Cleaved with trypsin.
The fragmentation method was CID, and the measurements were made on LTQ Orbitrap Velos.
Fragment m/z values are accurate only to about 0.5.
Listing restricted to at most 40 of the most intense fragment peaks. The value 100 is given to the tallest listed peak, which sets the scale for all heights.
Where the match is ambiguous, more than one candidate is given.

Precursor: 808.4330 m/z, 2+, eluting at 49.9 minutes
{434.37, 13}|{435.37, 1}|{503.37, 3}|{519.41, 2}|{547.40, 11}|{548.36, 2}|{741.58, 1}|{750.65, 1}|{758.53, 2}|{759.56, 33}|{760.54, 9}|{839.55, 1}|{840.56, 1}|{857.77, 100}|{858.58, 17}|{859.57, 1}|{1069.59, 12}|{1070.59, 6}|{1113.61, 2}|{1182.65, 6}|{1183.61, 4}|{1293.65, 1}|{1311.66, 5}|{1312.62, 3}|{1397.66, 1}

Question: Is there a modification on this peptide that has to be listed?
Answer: Yes, list an iTRAQ 8-plex tag on the N-terminus.

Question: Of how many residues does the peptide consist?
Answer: Number of residues: 11.

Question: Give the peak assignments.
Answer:
434.37 b1
435.37 b1 iso1
503.37 y4
519.41 a2
547.40 b2
548.36 b2 iso1
759.56 b4
1069.59 y9
1070.59 y9 iso1
1113.61 b7

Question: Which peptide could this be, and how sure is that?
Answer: (itraq8)-ELPDPQESIQR
Match confidence: 99%
Runners-up: none found

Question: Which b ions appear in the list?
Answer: b1, b2, b4 and b7.